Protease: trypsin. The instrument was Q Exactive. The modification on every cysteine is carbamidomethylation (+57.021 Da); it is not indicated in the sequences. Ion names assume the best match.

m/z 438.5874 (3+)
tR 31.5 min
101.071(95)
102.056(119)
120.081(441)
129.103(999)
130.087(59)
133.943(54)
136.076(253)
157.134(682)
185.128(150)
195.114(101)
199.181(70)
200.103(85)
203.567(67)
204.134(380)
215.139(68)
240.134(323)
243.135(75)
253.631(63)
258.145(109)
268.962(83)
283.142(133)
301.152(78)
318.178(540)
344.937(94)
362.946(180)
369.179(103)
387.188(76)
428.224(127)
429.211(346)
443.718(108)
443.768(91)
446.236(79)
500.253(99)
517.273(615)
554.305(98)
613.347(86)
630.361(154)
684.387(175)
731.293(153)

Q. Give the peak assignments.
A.
Q immonium: 101.071
E immonium: 102.056
y1-18: 129.103
y1-17: 130.087
a2: 157.134
b2: 185.128
internal AQ: 200.103
y2: 204.134
internal LE-28: 215.139
internal EK-18: 240.134
internal LE: 243.135
internal EK: 258.145
y3-17: 301.152
y3: 318.178
internal EKE-18: 369.179
internal EKE: 387.188
y4-18: 428.224
y4-17: 429.211
y4: 446.236
y5-17: 500.253
y5: 517.273
y11-17^2: 613.347
y6: 630.361
b6: 684.387

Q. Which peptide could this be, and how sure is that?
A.
1) ALEKELLAQNGK - confident

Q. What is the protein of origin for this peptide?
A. Carbamoyltransferase YgeW (HMPREF9195_00459, A0AA87TH88, Treponema medium), residues 296 to 307.